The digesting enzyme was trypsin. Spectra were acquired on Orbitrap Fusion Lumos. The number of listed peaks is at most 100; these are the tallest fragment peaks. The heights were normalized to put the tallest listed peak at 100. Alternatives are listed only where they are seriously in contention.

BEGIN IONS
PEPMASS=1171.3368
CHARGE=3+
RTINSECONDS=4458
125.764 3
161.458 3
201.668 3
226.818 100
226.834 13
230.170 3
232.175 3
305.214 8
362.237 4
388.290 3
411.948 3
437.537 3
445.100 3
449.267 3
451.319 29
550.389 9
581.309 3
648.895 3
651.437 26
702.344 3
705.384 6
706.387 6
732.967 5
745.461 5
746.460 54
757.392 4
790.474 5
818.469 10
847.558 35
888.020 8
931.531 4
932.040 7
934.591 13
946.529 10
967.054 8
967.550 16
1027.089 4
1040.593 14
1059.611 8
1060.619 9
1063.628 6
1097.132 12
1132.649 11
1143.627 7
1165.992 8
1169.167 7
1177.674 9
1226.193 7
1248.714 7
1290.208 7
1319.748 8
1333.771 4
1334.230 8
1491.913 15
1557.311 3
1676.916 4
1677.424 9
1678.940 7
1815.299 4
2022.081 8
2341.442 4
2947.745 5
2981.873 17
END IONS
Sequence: [TMTpro]-GSQQLQLK[TMTpro]PGESAFIAANESPVTVK[TMTpro]
Estimated probability: 0.99
Modified residues: a TMTpro tag on the N-terminus, a TMTpro tag on K8 and a TMTpro tag on K25
Formula: C138[13C]21H262N34[15N]6O47
Theoretical neutral mass: 3510.9868 Da
Matched intensity: 55%
Bonds covered: 20 of 24
Residues whose order the peaks leave open: P9-E11, P21-V22
Interpreted peaks:
451.319	y1
550.389	y2
651.437	y3
847.558	y5
934.591	y6
1063.628	y7
1177.674	y8
1248.714	y9
1319.748	y10
362.237	b1
449.267	b2
705.384	b4
818.469	b5
946.529	b6
1059.611	b7
1491.913	b8
746.460	b8^2
888.020	b11^2
931.531	b12^2
967.054	b13^2
1040.593	b14^2
1097.132	b15^2
1132.649	b16^2
790.474	a5
305.214	intact tag
932.040	b12^2+i
967.550	b13^2+i
1060.619	b7+i